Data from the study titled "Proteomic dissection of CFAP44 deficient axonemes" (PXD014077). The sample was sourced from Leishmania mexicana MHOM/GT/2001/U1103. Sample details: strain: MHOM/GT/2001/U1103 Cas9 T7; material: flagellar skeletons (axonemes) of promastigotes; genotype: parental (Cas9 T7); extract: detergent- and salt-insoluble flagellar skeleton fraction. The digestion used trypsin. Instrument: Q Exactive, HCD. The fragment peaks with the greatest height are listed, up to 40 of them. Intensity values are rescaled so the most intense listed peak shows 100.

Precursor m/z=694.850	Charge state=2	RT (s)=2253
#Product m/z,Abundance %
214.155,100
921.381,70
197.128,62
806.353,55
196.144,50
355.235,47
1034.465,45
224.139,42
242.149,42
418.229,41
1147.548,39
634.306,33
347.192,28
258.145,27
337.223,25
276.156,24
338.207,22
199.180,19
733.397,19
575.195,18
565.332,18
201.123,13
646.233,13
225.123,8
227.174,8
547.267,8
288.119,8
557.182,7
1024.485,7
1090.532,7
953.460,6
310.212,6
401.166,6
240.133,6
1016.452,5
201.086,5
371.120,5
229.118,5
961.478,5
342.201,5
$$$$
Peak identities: y2+ +EK = 276.16 | y3+ +A = 347.19 | y4+ +A = 418.23 | y5+ +E = 547.27 | y6+ +S = 634.31 | y8+ +GD = 806.35 | y9+ +D = 921.38 | y10+ +L = 1034.47 | y11+ +L = 1147.55 | b2+ +QL = 242.15 | b3+ +L = 355.24 | y2-H2O+ = 258.15 | y10-H2O+ = 1016.45 | b2-H2O+ = 224.14 | b2-NH3+ = 225.12 | b3-H2O+ = 337.22 | b3-NH3+ = 338.21 | b5-H2O+ = 565.33 | b9-H2O+ = 953.46 | b10-H2O+ = 1024.49 | a2+ = 214.16 | int. LL-CO = 199.18 | int. EA = 201.09 | int. LD-CO = 201.12 | int. LL = 227.17 | int. LD = 229.12 | int. SEA = 288.12 | int. LLD = 342.20 | int. LDGD = 401.17
Interpretation: QLLLDGDSEAAEK
Probability correct: 0.99
Modified residues: none
Theoretical neutral mass: 1387.6831 Da
Share of listed intensity explained: 79%
Bond coverage: 9 of 12
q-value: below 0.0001
Protein: TAX-1 (LMXM_34_4390, E9B6W9)
Organism: Leishmania mexicana
Observed mass: 1387.685 Da
Residues the ladder does not order: Q1-L2, G6-D7, E12-K13